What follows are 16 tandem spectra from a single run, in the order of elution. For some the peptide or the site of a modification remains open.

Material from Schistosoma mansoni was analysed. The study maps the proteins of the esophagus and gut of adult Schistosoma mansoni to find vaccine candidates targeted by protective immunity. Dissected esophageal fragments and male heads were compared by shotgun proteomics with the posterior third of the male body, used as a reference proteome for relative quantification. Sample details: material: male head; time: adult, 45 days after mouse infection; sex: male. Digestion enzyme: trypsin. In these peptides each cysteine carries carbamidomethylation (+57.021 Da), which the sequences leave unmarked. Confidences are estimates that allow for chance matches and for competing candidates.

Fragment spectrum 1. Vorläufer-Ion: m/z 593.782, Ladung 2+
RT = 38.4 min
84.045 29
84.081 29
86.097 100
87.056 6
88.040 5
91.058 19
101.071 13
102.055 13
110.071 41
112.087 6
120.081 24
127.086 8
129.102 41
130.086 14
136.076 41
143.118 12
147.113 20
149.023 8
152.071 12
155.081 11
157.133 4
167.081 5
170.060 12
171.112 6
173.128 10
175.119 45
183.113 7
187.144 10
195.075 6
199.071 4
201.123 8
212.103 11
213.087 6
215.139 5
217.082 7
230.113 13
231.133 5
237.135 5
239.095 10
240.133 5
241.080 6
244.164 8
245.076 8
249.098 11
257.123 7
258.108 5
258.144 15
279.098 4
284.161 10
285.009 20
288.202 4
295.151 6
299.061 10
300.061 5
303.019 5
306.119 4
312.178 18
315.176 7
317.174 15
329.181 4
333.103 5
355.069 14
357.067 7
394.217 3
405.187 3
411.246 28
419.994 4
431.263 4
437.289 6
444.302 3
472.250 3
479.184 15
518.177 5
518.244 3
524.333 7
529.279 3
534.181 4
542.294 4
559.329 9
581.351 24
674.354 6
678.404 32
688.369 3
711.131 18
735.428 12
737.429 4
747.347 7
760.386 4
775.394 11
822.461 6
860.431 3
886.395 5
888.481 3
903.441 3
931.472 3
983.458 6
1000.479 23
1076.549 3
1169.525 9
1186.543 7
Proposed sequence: WPNDDDRIR
ID confidence: confident
Competing matches: none found
Peak identities: [(175.119, "y1"), (288.202, "y2"), (444.302, "y3"), (559.329, "y4"), (674.354, "y5"), (1000.479, "y8"), (886.395, "y7-17"), (983.458, "y8-17"), (86.097, "immonium L/I"), (87.056, "immonium N"), (88.040, "immonium D"), (112.087, "immonium R-17")]

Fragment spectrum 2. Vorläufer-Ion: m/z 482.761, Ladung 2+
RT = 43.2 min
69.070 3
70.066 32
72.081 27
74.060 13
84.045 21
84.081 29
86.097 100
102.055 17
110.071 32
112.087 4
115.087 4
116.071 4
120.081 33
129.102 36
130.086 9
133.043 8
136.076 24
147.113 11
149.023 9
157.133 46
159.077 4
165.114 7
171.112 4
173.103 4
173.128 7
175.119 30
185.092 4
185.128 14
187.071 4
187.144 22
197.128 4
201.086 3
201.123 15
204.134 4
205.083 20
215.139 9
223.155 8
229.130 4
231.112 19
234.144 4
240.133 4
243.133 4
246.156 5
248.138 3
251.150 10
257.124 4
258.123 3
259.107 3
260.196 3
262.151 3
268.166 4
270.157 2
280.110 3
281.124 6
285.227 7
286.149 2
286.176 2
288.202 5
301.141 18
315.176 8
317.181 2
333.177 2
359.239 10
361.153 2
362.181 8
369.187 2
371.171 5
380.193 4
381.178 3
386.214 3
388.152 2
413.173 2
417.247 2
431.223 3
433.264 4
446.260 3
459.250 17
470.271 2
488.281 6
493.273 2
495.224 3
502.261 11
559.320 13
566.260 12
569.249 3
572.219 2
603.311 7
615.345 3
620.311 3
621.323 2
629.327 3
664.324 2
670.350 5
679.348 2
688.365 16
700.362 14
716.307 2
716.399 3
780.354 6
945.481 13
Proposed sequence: AITIANM(ox)SK
ID confidence: confident
Competing matches: none found
Peak identities: [(147.113, "y1"), (234.144, "y2"), (381.178, "y3"), (495.224, "y4"), (566.260, "y5"), (679.348, "y6"), (185.128, "b2"), (286.176, "b3"), (129.102, "y1-18"), (130.086, "y1-17"), (317.181, "y3-64"), (431.223, "y4-64"), (502.261, "y5-64"), (615.345, "y6-64"), (268.166, "b3-18"), (157.133, "a2"), (74.060, "immonium T"), (84.081, "immonium K-17"), (86.097, "immonium L/I")]
Probable second peptide in the scan: QFEAELAR (2+, m/z 482.25): y1 175.119, y2 246.156, y3 359.239, y4 488.281, y5 559.320, y6 688.365

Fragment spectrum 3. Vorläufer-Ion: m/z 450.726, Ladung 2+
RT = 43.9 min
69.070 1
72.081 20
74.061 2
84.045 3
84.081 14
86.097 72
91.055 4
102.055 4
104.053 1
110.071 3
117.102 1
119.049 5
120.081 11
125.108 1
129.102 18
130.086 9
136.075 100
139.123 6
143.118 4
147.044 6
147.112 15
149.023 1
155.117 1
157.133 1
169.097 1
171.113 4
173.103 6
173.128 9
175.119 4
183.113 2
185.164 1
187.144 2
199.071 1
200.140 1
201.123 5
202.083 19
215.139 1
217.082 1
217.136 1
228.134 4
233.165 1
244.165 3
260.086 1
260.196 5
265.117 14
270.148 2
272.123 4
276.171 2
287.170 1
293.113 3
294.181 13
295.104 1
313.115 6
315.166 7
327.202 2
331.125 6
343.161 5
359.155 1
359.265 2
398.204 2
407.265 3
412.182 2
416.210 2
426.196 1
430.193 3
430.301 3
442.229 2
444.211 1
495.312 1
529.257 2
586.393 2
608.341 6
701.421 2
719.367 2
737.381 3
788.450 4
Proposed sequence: YESNLFK
ID confidence: confident
Competing matches: none found
Peak identities: [(147.112, "y1"), (294.181, "y2"), (407.265, "y3"), (608.341, "y5"), (737.381, "y6"), (293.113, "b2"), (129.102, "y1-18"), (130.086, "y1-17"), (276.171, "y2-18"), (719.367, "y6-18"), (265.117, "a2"), (199.071, "int. ES-18"), (200.140, "int. NL-28"), (202.083, "int. SN"), (217.082, "int. ES"), (228.134, "int. NL"), (313.115, "int. ESN-18"), (315.166, "int. SNL"), (331.125, "int. ESN"), (444.211, "int. ESNL"), (84.045, "immonium E-18"), (84.081, "immonium K-17"), (86.097, "immonium L/I"), (102.055, "immonium E"), (120.081, "immonium F"), (136.075, "immonium Y")]

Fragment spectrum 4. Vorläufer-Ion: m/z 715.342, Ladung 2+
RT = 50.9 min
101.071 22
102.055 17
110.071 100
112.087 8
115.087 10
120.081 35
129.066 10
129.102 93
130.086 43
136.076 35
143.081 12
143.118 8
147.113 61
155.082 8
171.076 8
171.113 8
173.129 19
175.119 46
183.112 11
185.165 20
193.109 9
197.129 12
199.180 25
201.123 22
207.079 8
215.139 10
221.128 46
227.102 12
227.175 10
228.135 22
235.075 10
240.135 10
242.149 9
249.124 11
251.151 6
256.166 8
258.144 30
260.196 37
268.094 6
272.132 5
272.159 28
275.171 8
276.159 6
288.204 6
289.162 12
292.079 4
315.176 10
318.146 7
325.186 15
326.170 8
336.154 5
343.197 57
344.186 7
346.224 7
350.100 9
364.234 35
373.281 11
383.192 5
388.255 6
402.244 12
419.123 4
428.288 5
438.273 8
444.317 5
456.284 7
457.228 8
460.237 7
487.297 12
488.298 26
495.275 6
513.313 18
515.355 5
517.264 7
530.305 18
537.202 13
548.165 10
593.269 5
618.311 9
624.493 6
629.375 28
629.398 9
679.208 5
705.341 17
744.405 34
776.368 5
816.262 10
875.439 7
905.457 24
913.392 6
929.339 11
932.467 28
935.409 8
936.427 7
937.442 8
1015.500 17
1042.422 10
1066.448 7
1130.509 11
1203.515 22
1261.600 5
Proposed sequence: LLHMCEEEIQK
ID confidence: confident
Competing matches: none found
Peak identities: [(147.113, "y1"), (275.171, "y2"), (388.255, "y3"), (935.409, "y7"), (1066.448, "y8"), (1203.515, "y9"), (227.175, "b2"), (364.234, "b3"), (495.275, "b4"), (913.392, "b7"), (129.102, "y1-18"), (130.086, "y1-17"), (258.144, "y2-17"), (346.224, "b3-18"), (199.180, "a2"), (419.123, "int. CEE"), (548.165, "int. CEEE"), (101.071, "immonium Q"), (102.055, "immonium E"), (110.071, "immonium H")]
Probable second peptide in the scan: M(ox)SDM(ox)GMDVQINR (2+, m/z 714.80): y1 175.119, b2 235.075, y2 289.162, b3 350.100, y3 402.244, y4 530.305, y5 629.375, y6 744.405, y7 875.439, y8 932.467

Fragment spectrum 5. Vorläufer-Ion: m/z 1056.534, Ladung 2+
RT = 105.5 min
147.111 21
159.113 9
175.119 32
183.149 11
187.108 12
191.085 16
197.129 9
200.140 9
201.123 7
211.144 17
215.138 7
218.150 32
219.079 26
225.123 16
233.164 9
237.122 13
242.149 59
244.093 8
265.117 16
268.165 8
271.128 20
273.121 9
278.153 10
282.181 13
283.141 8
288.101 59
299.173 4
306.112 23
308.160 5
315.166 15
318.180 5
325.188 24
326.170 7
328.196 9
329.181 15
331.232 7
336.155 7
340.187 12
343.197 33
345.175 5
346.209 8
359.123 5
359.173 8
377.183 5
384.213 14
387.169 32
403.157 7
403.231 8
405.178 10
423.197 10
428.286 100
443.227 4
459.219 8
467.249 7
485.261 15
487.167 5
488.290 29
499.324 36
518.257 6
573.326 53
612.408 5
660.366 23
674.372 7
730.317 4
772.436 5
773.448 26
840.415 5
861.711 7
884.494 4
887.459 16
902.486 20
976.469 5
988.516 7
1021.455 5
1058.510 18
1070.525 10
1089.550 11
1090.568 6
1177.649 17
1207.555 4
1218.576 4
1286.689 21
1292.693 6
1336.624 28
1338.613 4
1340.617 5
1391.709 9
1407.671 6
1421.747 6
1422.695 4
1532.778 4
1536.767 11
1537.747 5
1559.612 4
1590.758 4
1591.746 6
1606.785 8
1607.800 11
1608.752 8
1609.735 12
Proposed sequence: LQTYANEDFKELSNLQAK
ID confidence: confident
Competing matches: none found
Peak identities: [(147.111, "y1"), (218.150, "y2"), (346.209, "y3"), (573.326, "y5"), (660.366, "y6"), (773.448, "y7"), (902.486, "y8"), (1177.649, "y10"), (1292.693, "y11"), (1421.747, "y12"), (1606.785, "y14"), (242.149, "b2"), (343.197, "b3"), (200.140, "y2-18"), (201.123, "y2-17"), (328.196, "y3-18"), (329.181, "y3-17"), (884.494, "y8-18"), (225.123, "b2-17"), (325.188, "b3-18"), (326.170, "b3-17"), (315.166, "int. LSN"), (336.155, "int. TYA"), (443.227, "int. SNLQ"), (1607.800, "y14 isotope")]

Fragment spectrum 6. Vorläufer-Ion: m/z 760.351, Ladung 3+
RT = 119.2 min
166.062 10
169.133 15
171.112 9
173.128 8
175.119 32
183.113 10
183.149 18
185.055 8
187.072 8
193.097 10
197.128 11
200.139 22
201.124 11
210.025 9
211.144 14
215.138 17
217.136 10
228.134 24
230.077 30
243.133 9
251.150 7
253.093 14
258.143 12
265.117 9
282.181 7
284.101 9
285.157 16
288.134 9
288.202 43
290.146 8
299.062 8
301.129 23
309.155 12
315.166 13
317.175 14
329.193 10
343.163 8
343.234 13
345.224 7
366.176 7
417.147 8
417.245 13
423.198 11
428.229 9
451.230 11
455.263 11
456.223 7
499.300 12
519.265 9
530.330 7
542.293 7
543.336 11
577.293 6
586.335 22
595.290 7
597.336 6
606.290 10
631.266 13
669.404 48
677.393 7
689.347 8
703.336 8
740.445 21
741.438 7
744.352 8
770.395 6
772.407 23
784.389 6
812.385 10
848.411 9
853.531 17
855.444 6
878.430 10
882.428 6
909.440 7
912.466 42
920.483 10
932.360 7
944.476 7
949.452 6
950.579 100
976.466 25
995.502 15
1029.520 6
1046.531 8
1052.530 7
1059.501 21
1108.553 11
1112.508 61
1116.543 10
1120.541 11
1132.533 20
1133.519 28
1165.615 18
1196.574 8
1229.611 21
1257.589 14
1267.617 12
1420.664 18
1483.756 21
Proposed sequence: EYDCFILHDVDKLPEDDR
ID confidence: tentative
Competing matches: none found
Peak identities: [(175.119, "y1"), (290.146, "y2"), (631.266, "y5"), (744.352, "y6"), (265.117, "a2")]
Probable second peptide in the scan: NLGLM(ox)GM(ox)WSGLGPR (2+, m/z 760.87): b2 228.134, b3 285.157, y3 329.193, y5 499.300, y6 586.335, y7 772.407, y9 976.466

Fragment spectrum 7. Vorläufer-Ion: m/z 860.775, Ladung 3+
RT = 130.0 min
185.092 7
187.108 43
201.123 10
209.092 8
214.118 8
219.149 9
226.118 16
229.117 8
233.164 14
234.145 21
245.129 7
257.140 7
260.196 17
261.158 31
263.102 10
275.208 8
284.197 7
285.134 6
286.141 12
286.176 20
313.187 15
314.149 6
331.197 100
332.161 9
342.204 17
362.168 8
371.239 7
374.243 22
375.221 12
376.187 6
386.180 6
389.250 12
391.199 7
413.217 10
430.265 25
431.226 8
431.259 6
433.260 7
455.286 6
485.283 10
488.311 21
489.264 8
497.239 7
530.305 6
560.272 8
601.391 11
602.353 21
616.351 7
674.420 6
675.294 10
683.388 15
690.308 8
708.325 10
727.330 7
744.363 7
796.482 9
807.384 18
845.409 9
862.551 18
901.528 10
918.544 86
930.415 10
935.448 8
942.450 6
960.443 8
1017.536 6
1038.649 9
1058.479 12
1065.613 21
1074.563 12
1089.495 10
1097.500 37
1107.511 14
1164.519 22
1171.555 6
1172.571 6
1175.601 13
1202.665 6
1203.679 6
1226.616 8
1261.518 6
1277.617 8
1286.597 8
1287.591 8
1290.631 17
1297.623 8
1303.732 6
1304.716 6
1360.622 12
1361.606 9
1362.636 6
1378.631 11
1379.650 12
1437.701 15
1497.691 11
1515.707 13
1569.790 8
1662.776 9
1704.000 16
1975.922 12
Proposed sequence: KFDESTVQNDITHFPFSVVNKK
ID confidence: confident
Competing matches: none found
Peak identities: [(275.208, "y2"), (389.250, "y3"), (488.311, "y4"), (674.420, "y6"), (918.544, "y8"), (1065.613, "y9"), (1202.665, "y10"), (1303.732, "y11"), (1226.616, "y21^2+"), (391.199, "b3"), (708.325, "b6"), (807.384, "b7"), (935.448, "b8"), (1164.519, "b10"), (1277.617, "b11"), (1378.631, "b12"), (1515.707, "b13"), (1662.776, "b14"), (371.239, "y3-18"), (901.528, "y8-17"), (690.308, "b6-18"), (1360.622, "b12-18"), (1361.606, "b12-17"), (1497.691, "b13-18"), (1975.922, "b17-18"), (286.176, "int. SVV"), (313.187, "int. VVN"), (314.149, "int. PFS-18"), (332.161, "int. PFS"), (386.180, "int. THF"), (431.226, "int. PFSV"), (1203.679, "y10 isotope")]

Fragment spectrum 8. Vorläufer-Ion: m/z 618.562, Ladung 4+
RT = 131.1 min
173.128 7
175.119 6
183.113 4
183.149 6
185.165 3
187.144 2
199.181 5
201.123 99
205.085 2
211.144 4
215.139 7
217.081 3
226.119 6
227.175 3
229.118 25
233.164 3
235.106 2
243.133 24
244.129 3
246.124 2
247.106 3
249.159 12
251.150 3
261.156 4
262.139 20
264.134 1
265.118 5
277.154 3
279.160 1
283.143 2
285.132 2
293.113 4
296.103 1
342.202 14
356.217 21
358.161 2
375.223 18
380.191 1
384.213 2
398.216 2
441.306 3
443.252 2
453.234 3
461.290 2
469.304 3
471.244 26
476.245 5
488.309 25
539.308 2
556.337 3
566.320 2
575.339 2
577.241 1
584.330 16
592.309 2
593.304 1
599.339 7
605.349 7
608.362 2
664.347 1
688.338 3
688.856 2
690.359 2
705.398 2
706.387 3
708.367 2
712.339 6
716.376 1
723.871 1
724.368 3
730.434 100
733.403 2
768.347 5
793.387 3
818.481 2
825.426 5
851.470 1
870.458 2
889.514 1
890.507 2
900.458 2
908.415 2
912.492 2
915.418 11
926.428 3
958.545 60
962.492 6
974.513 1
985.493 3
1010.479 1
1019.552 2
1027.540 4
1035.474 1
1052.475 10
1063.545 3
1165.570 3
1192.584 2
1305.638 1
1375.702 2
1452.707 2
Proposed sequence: LYEYDKNVAPILHFYESQNK
ID confidence: fairly confident
Competing matches: none found
Peak identities: [(261.156, "y2"), (476.245, "y4"), (768.347, "y6"), (915.418, "y7"), (1052.475, "y8"), (1165.570, "y9"), (1375.702, "y11"), (723.871, "y12^2+"), (277.154, "b2"), (926.428, "b7"), (244.129, "y2-17"), (908.415, "b7-18"), (249.159, "a2")]

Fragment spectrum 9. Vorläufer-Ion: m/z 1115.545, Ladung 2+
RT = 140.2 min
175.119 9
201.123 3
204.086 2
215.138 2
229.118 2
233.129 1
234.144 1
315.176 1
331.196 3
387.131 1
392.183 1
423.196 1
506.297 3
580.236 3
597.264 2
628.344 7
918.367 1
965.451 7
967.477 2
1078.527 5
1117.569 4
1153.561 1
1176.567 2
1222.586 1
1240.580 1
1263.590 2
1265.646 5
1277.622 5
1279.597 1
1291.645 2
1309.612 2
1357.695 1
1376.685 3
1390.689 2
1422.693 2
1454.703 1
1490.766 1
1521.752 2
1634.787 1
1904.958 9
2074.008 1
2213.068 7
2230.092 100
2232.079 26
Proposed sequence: (pyro)-QVDRDLTQNVLPECVAAYR
ID confidence: fairly confident
Competing matches: none found
Peak identities: [(175.119, "y1"), (965.451, "y8"), (1078.527, "y9"), (1291.645, "y11"), (1904.958, "y16"), (597.264, "b5"), (1265.646, "b11"), (580.236, "b5-17"), (2230.092, "parent")]

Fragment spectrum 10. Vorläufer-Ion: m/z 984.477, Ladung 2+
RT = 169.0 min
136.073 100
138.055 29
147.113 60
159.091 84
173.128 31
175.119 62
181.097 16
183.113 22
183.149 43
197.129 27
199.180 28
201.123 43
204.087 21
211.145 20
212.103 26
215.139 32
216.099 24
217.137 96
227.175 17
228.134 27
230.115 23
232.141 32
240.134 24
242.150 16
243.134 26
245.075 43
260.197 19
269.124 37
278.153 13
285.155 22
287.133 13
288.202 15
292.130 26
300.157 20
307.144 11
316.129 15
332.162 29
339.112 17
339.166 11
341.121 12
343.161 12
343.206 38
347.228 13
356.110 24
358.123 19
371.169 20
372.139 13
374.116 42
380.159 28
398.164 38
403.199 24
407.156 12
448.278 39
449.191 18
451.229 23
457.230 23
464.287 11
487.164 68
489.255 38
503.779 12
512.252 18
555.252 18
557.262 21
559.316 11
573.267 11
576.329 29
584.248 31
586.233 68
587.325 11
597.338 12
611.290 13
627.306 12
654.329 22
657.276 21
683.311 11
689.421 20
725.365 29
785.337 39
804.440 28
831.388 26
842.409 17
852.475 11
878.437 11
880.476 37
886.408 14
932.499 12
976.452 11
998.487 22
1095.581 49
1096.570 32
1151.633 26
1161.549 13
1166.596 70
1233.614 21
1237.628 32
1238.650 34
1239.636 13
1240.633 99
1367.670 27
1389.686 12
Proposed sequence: MIGNWEAAYQDLQTSLK
ID confidence: confident
Competing matches: none found
Peak identities: [(147.113, "y1"), (260.197, "y2"), (347.228, "y3"), (448.278, "y4"), (576.329, "y5"), (689.421, "y6"), (804.440, "y7"), (932.499, "y8"), (1095.581, "y9"), (1166.596, "y10"), (1237.628, "y11"), (559.316, "y5-17"), (785.337, "b7-17"), (217.137, "a2"), (285.155, "int. IGN"), (407.156, "int. YQD"), (136.073, "immonium Y"), (159.091, "immonium W")]

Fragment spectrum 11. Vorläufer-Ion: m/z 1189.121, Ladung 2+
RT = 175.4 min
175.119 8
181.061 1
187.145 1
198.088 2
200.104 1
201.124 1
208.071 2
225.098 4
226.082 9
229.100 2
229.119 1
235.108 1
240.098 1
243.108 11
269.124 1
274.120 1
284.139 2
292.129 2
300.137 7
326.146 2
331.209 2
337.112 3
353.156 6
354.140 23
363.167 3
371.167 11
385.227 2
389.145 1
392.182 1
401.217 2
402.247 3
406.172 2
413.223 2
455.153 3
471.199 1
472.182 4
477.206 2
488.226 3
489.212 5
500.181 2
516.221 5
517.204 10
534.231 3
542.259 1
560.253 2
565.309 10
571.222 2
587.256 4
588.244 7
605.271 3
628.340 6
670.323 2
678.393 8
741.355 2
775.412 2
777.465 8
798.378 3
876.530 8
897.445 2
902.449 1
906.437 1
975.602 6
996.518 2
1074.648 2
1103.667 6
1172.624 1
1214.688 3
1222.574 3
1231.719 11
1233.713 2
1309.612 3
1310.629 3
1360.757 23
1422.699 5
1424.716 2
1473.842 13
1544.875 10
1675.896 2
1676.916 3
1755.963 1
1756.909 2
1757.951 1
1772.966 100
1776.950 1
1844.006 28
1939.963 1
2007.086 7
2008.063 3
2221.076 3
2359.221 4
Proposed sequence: QNQYAPMAIEQQVVVIYAGVR
ID confidence: confident
Competing matches: none found
Peak identities: [(175.119, "y1"), (331.209, "y3"), (402.247, "y4"), (565.309, "y5"), (678.393, "y6"), (777.465, "y7"), (876.530, "y8"), (975.602, "y9"), (1103.667, "y10"), (1231.719, "y11"), (1360.757, "y12"), (1473.842, "y13"), (1544.875, "y14"), (1772.966, "y16"), (1844.006, "y17"), (2007.086, "y18"), (243.108, "b2"), (371.167, "b3"), (534.231, "b4"), (605.271, "b5"), (1214.688, "y11-17"), (1755.963, "y16-17"), (225.098, "b2-18"), (226.082, "b2-17"), (353.156, "b3-18"), (354.140, "b3-17"), (516.221, "b4-18"), (517.204, "b4-17"), (587.256, "b5-18"), (588.244, "b5-17"), (229.100, "int. PM"), (235.108, "int. YA"), (292.129, "int. QY"), (300.137, "int. APM"), (363.167, "int. QYA"), (406.172, "int. NQY"), (413.223, "int. PMAI"), (477.206, "int. NQYA"), (670.323, "int. PMAIEQ")]

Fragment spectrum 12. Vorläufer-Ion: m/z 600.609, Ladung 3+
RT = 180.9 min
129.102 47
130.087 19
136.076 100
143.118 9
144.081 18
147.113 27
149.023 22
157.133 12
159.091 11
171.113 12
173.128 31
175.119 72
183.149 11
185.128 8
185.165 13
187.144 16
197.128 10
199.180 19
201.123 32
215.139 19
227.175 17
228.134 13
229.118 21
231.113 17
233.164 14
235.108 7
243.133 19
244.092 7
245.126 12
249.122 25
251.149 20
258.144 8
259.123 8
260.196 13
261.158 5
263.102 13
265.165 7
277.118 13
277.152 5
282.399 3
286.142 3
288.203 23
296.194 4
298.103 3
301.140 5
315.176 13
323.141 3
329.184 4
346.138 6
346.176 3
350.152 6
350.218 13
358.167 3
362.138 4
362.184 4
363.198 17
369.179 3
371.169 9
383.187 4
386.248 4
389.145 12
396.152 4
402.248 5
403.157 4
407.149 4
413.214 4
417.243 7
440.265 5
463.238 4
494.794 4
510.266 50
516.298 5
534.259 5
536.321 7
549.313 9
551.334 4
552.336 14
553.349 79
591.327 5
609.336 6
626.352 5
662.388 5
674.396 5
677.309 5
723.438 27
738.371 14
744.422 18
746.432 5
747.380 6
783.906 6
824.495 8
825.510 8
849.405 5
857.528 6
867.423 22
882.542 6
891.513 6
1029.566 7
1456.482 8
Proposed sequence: ENYYSYIEEVFTSR
ID confidence: confident
Competing matches: none found
Peak identities: [(175.119, "y1"), (363.198, "y3"), (510.266, "y4"), (609.336, "y5"), (738.371, "y6"), (867.423, "y7"), (244.092, "b2"), (407.149, "b3"), (245.126, "y2-17"), (346.176, "y3-17"), (591.327, "y5-18"), (849.405, "y7-18"), (389.145, "b3-18"), (136.076, "immonium Y")]

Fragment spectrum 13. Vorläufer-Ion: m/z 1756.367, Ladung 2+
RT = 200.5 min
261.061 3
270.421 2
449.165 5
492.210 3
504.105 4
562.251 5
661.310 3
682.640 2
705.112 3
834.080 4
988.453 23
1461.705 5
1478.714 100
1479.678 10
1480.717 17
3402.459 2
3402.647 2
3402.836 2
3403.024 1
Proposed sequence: AFDDIVQPIISSLYQQSGAPPPAQPETERDEL
ID confidence: tentative
Competing matches: none found
Peak identities: [(988.453, "y8"), (1478.714, "y13"), (449.165, "b4"), (562.251, "b5"), (661.310, "b6"), (1461.705, "y13-17")]

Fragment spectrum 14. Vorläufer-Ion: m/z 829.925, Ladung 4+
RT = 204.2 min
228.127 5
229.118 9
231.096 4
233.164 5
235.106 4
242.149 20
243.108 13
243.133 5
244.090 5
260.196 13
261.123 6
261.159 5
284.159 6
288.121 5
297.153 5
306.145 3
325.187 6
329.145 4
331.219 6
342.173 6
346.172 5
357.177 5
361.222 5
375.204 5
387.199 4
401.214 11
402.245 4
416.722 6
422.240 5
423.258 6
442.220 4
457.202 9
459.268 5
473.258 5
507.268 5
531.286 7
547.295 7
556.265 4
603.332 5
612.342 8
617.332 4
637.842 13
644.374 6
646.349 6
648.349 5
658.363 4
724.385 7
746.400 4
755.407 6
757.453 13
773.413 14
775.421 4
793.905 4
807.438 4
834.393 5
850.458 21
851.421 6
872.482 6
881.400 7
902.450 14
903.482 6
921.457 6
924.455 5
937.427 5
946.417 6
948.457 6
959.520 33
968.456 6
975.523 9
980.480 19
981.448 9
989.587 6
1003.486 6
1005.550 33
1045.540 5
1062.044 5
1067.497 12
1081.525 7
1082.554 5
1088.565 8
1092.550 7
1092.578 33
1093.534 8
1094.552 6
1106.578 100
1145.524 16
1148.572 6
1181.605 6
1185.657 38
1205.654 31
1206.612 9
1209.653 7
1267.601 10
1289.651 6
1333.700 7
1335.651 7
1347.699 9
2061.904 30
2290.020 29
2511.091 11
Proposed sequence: ALGFTTLSTLQYDLM(ox)EGIHKLEDTEAYIK
ID confidence: fairly confident
Competing matches: none found
Peak identities: [(260.196, "y2"), (423.258, "y3"), (724.385, "y6"), (968.456, "y8"), (1081.525, "y9"), (1209.653, "y10"), (1092.550, "y18^2+"), (1082.554, "y28^3+"), (242.149, "b3"), (1005.550, "b10"), (773.413, "b8-18")]

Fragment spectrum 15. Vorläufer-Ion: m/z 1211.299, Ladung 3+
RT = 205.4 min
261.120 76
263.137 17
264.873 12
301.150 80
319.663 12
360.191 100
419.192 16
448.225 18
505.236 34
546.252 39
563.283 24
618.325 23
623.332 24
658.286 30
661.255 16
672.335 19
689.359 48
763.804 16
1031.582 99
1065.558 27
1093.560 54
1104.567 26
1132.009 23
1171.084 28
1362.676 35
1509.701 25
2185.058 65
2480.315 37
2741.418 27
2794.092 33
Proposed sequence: YVSNVIIDAPYVIPPSLLDHFNVNYVAIGWDK
ID confidence: tentative
Competing matches: none found
Peak identities: [(448.225, "y3"), (505.236, "y4"), (618.325, "y5"), (689.359, "y6"), (263.137, "b2"), (563.283, "b5"), (301.150, "y5-17^2+"), (672.335, "y6-17"), (546.252, "b5-17"), (360.191, "int. PYV")]

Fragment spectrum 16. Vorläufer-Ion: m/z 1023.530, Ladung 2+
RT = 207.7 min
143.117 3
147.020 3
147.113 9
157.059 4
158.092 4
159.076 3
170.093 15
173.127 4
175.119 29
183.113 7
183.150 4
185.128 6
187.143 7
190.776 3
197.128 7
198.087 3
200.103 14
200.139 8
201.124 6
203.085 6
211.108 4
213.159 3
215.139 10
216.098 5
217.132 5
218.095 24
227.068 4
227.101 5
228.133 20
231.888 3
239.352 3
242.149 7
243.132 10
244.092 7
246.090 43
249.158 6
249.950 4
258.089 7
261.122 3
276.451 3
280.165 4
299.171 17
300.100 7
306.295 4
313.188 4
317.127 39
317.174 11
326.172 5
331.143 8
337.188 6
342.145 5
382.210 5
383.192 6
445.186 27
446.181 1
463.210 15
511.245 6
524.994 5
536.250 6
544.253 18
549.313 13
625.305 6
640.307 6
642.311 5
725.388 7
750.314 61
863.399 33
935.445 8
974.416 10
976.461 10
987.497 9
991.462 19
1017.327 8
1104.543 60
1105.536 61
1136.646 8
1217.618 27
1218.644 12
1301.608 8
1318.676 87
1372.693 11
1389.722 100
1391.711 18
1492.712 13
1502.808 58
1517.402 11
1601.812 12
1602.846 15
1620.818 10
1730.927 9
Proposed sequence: NMAQVLATLLQLGTECQR
ID confidence: confident
Competing matches: none found
Peak identities: [(175.119, "y1"), (463.210, "y3"), (750.314, "y6"), (863.399, "y7"), (991.462, "y8"), (1104.543, "y9"), (1217.618, "y10"), (1318.676, "y11"), (1389.722, "y12"), (1502.808, "y13"), (246.090, "b2"), (317.127, "b3"), (445.186, "b4"), (544.253, "b5"), (158.092, "y1-17"), (446.181, "y3-17"), (1372.693, "y12-17"), (300.100, "b3-17"), (640.307, "b6-17"), (218.095, "a2"), (159.076, "int. GT"), (185.128, "int. LA"), (187.143, "int. TL-28"), (197.128, "int. TL-18"), (200.103, "int. AQ"), (200.139, "int. QV-28"), (203.085, "int. MA"), (213.159, "int. VL"), (215.139, "int. TL"), (228.133, "int. QV"), (242.149, "int. LQ"), (299.171, "int. AQV"), (331.143, "int. MAQ")]